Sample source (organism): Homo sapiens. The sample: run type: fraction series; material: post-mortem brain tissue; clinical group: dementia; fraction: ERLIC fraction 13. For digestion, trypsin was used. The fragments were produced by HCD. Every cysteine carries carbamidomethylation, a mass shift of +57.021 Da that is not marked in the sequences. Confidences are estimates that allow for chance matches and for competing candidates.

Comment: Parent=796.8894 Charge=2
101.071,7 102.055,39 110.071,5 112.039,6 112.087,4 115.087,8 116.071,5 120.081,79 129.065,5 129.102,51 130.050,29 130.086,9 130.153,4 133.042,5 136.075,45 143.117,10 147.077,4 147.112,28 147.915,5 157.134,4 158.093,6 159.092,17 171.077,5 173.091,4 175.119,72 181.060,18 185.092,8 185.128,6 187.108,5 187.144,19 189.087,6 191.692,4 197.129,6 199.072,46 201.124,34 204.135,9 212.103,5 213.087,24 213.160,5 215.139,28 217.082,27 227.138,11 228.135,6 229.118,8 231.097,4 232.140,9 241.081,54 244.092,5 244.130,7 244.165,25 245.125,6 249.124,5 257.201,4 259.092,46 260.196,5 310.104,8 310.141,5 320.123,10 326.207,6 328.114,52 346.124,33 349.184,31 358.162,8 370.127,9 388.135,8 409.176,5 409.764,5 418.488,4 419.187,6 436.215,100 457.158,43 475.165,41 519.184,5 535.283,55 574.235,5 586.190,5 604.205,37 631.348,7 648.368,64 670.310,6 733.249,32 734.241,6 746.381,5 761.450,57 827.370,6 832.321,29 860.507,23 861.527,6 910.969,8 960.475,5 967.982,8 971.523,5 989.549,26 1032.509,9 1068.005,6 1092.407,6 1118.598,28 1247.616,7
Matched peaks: y1 (175.119); y3 (349.184); y4 (436.215); y5 (535.283); y6 (648.368); y7 (761.450); y8 (860.507); y9 (989.549); y10 (1118.598); b1 (130.050); b2 (259.092); b3 (346.124); b4 (475.165); b5 (604.205); b6 (733.249); b7 (832.321); y1-NH3 (158.093); y2-NH3 (245.125); y4-NH3 (419.187); y6-NH3 (631.348); b2-H2O (241.081); b3-H2O (328.114); b4-H2O (457.158); b5-H2O (586.190); a1 (102.055); a2 (231.097); int. VS (187.108); int. ES-CO (189.087); int. ES-H2O (199.072); int. EV-CO (201.124); int. VL (213.160); int. ES (217.082); int. EV (229.118); int. EEV (358.162); int. EEE (388.135); R-NH3 immonium (112.087)
ID: [Acetyl]-SESEEEVLLVSSSR
Conf.: 0.99
Modifications: acetylation on the N-terminus
Calculated monoisotopic mass: 1591.7577 Da
Precursor error: +4.1 ppm
Protein match: Diphosphoinositol polyphosphate phosphohydrolase 1 (NUDT3, O95989)